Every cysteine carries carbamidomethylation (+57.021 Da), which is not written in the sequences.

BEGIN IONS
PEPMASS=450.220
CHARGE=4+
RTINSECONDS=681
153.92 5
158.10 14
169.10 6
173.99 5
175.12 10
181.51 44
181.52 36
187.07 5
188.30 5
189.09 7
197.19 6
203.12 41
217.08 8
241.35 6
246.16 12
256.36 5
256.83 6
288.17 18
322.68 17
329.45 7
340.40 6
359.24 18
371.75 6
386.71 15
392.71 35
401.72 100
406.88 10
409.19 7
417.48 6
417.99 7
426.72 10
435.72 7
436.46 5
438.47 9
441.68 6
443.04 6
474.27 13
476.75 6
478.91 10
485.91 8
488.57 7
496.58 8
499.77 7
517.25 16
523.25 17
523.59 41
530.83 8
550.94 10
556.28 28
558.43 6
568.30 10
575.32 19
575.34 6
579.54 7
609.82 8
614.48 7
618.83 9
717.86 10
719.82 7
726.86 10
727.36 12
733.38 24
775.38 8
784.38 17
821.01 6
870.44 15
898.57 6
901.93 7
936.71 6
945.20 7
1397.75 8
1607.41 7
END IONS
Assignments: y(1) (175.12), y(2) (246.16), y(3) (359.24), y(4) (474.27), y(5) (575.32), y(7) (733.38), y(8) (870.44), y(8)++ (435.72), y(9)++ (499.77), y(10)++ (568.30), y(11)++ (618.83), y(13)++ (726.86), y(14)++ (784.38), y(14)+++ (523.25), y(15)+++ (556.28), y(8)-H2O++ (426.72), y(11)-H2O++ (609.82), y(13)-H2O++ (717.86), y(14)-H2O++ (775.38), a(2) (203.12), y(13)++ isotope (727.36)
Match: MVDTDTHKHSATDLAR
Confidence in the match: high, 99%
Elemental formula: C73H120N24O27S; Calculated mass: 1796.8475 Da; Intensity explained: 33%; Bond coverage: 13 of 15; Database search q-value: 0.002; Protein: RIB72 protein (CHLRE_02g091700v5, Q8LKK4); Protein positions: 452-467; Protein's organism: Chlamydomonas reinhardtii; Precursor neutral mass: 1796.851 Da; Order not fixed by the main ion series: T4-D5, S10-A11

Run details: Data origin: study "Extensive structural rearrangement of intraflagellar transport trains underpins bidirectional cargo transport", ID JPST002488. The sample was obtained from Chlamydomonas reinhardtii. Experimental condition: strain: CC-4422 (dhc1b-3, mt+); genotype: dhc1b-3 temperature-sensitive dynein-2 heavy chain mutant; material: cilia; treatment: 34 °C for 10 hours, in situ DSSO cross-linking; medium: Tris-acetate-phosphate (TAP); extract: DSSO cross-linked peptides, size exclusion chromatography fraction; fraction: SEC A2. The peptides come from proteins digested with trypsin. The mass spectrometer was Orbitrap Eclipse.